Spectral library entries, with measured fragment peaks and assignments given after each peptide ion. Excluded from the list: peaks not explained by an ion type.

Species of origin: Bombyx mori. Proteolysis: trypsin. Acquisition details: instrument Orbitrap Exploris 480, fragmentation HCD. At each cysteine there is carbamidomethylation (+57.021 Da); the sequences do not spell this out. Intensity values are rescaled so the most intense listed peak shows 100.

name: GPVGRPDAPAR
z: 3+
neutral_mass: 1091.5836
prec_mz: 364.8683
mz_values: [127.087, 155.081, 158.092, 175.119, 240.135, 313.198, 313.669, 326.182, 414.245, 420.228, 426.212, 469.763, 626.326]
intensity_values: [76, 50, 10, 64, 7, 11, 8, 10, 44, 56, 9, 100, 21]
annotation: ["a2", "b2", "y1-NH3", "y1", "int APA", "int VGR", "y6++", "y3-NH3", "y4", "y8++", "int GRPD", "y9++", "y6"]
Probability correct: 99%

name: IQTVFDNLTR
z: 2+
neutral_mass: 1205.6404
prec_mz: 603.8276
mz_values: [158.093, 175.119, 225.124, 242.150, 325.188, 343.202, 503.295, 618.322, 765.390, 864.457, 965.507, 1076.543]
intensity_values: [11, 80, 15, 35, 10, 10, 35, 20, 52, 29, 100, 11]
annotation: ["y1-NH3", "y1", "b2-NH3", "b2", "b3-H2O", "b3", "y4", "y5", "y6", "y7", "y8", "y9-NH3"]
Probability correct: 99%

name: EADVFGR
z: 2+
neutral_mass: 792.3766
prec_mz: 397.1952
mz_values: [84.044, 88.039, 102.055, 112.087, 120.081, 158.093, 173.092, 175.119, 183.077, 201.088, 215.113, 232.141, 298.104, 362.182, 379.209, 478.278, 593.305, 664.342]
intensity_values: [26, 21, 38, 5, 25, 14, 30, 58, 24, 4, 11, 45, 18, 12, 100, 34, 45, 7]
annotation: ["imm. E-H2O", "imm. D", "a1", "imm. R-NH3", "imm. F", "y1-NH3", "a2", "y1", "b2-H2O", "b2", "y2-NH3", "y2", "b3-H2O", "y3-NH3", "y3", "y4", "y5", "y6"]
Probability correct: 99%